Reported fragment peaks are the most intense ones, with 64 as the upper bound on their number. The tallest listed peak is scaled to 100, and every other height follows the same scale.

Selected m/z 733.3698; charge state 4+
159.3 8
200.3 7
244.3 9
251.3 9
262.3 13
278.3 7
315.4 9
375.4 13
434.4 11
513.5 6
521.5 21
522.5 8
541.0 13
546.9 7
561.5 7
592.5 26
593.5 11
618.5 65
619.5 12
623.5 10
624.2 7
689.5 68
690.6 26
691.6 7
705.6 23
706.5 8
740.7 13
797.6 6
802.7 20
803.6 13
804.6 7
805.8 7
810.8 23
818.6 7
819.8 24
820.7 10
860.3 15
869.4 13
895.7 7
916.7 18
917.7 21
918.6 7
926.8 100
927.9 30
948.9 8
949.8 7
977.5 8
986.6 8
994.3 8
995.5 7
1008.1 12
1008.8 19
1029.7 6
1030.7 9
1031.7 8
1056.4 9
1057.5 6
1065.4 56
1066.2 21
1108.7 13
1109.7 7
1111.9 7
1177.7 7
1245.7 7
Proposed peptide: GK(+27.99)PEAHFSLIHYAGTVDYNIAGWLDK
Reliability: 0.30
Runners-up: (+27.99)-GKPEAHFSLIHYAGTVDYNIAGWLDK (confidence 0.20); GKPEAHFS(+27.99)LIHYAGTVDYNIAGWLDK (confidence 0.10)
The site of the modification is ambiguous.
Neutral mass: 2929.450 Da
Annotated peaks, taking the likeliest candidate: 159.3 (Imm-W); 244.3 (y2-18); 262.3 (y2); 375.4 (y3); 561.5 (y4); 618.5 (y5); 619.5 (y5+i); 623.5 (b11(2+)); 689.5 (y6); 690.6 (y6+i); 740.7 (b13(2+)); 802.7 (y7); 803.6 (y7+i); 810.8 (b15-18(2+)); 819.8 (b15(2+)); 860.3 (b16-18(2+)); 869.4 (b16(2+)); 916.7 (y8); 917.7 (b17-18(2+)); 926.8 (b17(2+)); 977.5 (b9-18); 1008.1 (b18(2+)); 1065.4 (b19(2+)); 1108.7 (b10); 1109.7 (b10+i); 1177.7 (y10-17); 1245.7 (b11)

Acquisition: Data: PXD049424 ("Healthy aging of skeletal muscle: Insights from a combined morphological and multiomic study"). Sampled organism(s): Homo sapiens. Label-free proteomic profiling of healthy human skeletal muscle biopsies from two groups, to describe molecular differences in muscle under physiological conditions. The proteomes of the two groups were compared as part of a combined morphological, transcriptomic and proteomic study. The sample: material: skeletal muscle biopsy; clinical group: healthy (no neuromuscular disorder); extract: whole tissue protein lysate, tryptic digest. Digestion: trypsin. Instrument = Orbitrap Fusion Lumos; fragmentation = HCD. Fragment tolerance: 0.5 m/z.